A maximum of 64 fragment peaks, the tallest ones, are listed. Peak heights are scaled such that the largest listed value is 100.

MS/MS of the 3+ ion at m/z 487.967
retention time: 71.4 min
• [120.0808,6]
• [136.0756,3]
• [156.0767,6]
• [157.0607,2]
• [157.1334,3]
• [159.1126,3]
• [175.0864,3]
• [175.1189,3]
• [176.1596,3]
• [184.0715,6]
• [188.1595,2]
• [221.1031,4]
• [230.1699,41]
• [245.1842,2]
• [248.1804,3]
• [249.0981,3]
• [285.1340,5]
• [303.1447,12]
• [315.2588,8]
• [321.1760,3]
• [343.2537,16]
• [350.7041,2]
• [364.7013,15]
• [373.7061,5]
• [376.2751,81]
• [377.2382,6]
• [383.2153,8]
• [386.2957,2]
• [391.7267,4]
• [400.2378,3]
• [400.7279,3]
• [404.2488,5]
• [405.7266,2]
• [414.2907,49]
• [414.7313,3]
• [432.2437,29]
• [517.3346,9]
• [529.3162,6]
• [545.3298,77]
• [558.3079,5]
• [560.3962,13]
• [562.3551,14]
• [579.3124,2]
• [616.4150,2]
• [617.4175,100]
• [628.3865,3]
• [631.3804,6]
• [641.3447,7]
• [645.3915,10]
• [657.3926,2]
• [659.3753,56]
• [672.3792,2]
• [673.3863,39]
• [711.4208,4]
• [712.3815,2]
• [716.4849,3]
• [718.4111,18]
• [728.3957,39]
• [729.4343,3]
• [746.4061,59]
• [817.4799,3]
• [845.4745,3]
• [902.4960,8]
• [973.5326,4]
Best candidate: [TMT6plex]-IAMNSVGAIK[TMT6plex] (prob. 99%)
PTMs: a TMT 6/10/11-plex tag on the N-terminus and a TMT 6/10/11-plex tag on K10 | Molecular formula: C59[13C]8H118N14[15N]2O17S | Calculated monoisotopic mass: 1460.8791 Da | Explained intensity: 70% | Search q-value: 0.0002 | Precursor neutral mass: 1460.879 Da | Residues the ladder does not order: none
Labelled peaks: intact tag 230.17 | y2^2+ 245.18 | a1 315.26 | b1 343.25 | y1 376.28 | a2 386.30 | b2 414.29 | a3 517.33 | b3 545.33 | y3 560.40 | y4 617.42 | a4 631.38 | b4 659.38 | y5 716.48 | a5 718.41 | b5-H2O 728.40 | b5 746.41 | a6 817.48 | b6 845.47 | b7 902.50 | b8 973.53

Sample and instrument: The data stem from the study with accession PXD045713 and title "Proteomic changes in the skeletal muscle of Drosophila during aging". Taxon: Drosophila melanogaster. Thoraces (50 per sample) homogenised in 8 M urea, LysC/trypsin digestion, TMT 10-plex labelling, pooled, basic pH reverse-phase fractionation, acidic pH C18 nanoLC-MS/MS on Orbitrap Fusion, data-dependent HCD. The sample: run type: fraction series; strain: w1118; material: thorax (skeletal muscle), male; mixed conditions: age 1 week and 8 weeks; fraction: 9. The digest was prepared with trypsin. Acquisition: HCD on Orbitrap Fusion.